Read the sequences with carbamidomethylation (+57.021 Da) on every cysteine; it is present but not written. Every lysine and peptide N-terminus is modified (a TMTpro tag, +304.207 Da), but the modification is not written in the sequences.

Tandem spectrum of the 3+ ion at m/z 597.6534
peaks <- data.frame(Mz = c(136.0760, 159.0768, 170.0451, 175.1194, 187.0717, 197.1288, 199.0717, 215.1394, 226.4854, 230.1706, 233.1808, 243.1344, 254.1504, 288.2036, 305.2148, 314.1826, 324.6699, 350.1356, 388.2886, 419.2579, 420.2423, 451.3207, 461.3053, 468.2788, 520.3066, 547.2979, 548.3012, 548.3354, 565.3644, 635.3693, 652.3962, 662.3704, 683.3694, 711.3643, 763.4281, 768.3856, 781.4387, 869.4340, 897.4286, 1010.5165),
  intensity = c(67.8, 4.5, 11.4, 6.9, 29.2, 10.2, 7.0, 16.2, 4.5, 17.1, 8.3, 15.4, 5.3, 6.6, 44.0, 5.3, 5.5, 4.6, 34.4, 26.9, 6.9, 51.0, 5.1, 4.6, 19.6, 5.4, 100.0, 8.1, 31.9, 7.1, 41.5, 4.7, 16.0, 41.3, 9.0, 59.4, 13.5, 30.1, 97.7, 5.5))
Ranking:
- NEYGELESNK (confident)
Formula: C65[13C]14H125N15[15N]4O27
Precursor error: +2.2 ppm
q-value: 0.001
Source protein: Protein-glutamine gamma-glutamyltransferase 2 (Tgm2, Q9WVJ6)
Organism: Rattus norvegicus
Stretches of unproven order: none
Assignments: Y immonium = 136.0760, int GE-CO = 159.0768, int GE = 187.0717, int EL-CO = 215.1394, int EL = 243.1344, cleaved tag = 305.2148, int EYG = 350.1356, b1 = 419.2579, y1 = 451.3207, a2 = 520.3066, b2 = 548.3012, y2-NH3 = 548.3354, y2 = 565.3644, y3-NH3 = 635.3693, y3 = 652.3962, a3 = 683.3694, b3 = 711.3643, y4-H2O = 763.4281, b4 = 768.3856, y4 = 781.4387, a5 = 869.4340, b5 = 897.4286, b6 = 1010.5165

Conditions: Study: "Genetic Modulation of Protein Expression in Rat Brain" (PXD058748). Sample species: Rattus norvegicus. Sample conditions: material: whole brain. Protein digestion was performed with trypsin. Which instrument and fragmentation? Orbitrap Fusion and HCD.